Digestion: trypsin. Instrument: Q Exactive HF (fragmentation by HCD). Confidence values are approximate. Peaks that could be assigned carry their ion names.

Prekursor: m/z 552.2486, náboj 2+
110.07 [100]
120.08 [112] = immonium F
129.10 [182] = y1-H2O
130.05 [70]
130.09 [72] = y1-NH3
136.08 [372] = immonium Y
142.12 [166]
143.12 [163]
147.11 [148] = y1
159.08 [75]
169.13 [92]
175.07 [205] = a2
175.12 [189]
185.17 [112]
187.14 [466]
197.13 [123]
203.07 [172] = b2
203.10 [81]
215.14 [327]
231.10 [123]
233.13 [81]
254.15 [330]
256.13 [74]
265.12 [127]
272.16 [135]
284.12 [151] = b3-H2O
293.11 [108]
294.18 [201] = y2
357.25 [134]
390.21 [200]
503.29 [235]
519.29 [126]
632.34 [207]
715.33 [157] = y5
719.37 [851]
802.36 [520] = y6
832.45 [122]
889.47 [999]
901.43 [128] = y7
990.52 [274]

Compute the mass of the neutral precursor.
1102.483 Da, calculated as (m/z − 1.00728) × 2.

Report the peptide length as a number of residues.
The peptide is 9 residues long.

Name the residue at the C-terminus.
Lysine, symbol K.

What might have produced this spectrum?
DSVSYEEFK (prob. 99%)
Probably co-isolated: LTGLSEISQR, 2+, precursor 552.31. Ions: 175.12 y1; 215.14 b2; 272.16 b3; 390.21 y3; 503.29 y4; 632.34 y5; 719.37 y6; 832.45 y7; 889.47 y8; 990.52 y9